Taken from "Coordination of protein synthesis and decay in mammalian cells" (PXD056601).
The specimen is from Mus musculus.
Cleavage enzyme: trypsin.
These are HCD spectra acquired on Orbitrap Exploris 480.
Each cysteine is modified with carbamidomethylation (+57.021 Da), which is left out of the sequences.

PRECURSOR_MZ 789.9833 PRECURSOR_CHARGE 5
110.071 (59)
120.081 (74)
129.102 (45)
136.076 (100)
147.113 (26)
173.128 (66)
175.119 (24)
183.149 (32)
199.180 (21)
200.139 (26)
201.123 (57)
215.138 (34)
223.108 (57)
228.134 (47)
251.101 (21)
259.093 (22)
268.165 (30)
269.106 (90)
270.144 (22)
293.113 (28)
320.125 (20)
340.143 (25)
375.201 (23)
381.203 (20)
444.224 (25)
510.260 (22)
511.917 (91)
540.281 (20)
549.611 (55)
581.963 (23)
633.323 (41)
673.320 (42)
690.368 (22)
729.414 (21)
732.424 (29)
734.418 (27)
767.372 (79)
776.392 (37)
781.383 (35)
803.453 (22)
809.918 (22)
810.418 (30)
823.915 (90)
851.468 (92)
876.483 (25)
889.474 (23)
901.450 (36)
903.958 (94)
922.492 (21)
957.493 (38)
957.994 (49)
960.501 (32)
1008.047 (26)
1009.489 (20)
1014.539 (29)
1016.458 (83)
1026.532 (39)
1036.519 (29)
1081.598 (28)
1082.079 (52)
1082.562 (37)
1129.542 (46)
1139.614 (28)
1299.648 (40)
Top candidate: LSSYEEMLQSVKEQMDQISESNHLIHLSNTNNVK, tentative
Fragment assignments:
136.08	Imm-Y
903.96	y16(2+)
767.37	y33(5+)
173.13	a2
110.07	Imm-H
201.12	b2
129.10	y1-H2O
1026.53	y9
776.39	y7
960.50	y17(2+)
1139.61	y10
147.11	y1
889.47	y8
270.14	b3-H2O